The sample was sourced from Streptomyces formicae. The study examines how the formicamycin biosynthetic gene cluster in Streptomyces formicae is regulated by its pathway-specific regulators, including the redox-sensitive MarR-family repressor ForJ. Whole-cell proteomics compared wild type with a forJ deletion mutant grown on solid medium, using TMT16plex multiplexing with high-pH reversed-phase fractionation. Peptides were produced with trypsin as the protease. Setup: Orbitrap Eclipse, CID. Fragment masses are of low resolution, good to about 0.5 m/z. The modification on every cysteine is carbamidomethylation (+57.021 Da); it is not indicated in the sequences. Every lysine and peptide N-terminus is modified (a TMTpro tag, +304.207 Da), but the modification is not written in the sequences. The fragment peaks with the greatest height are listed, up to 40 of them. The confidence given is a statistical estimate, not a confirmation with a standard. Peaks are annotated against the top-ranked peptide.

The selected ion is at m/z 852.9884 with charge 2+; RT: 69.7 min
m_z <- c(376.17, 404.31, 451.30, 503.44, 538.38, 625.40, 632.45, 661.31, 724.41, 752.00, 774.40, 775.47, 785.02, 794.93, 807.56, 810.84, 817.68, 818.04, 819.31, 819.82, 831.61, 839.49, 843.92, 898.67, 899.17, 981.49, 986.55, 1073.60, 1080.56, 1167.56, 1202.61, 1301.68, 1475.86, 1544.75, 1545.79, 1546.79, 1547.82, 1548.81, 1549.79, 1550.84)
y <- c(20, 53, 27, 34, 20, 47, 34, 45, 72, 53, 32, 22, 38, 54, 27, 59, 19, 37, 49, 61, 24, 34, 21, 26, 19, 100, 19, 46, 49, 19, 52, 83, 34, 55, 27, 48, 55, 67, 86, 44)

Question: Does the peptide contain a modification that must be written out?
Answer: No modification to report.

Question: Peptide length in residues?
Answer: 10 amino acid residues.

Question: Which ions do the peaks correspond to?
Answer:
* 451.30 = y1
* 538.38 = y2
* 625.40 = y3
* 724.41 = y4
* 839.49 = y5
* 986.55 = y6
* 1073.60 = y7
* 1202.61 = y8
* 1301.68 = y9
* 404.31 = b1
* 503.44 = b2
* 632.45 = b3
* 981.49 = b6
* 1080.56 = b7
* 1167.56 = b8
* 376.17 = a1
* 843.92 = p-H2O++

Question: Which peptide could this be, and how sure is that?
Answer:
- VVESFDVSSK (99%)

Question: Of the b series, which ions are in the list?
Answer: b1, b2, b3, b6, b7 and b8.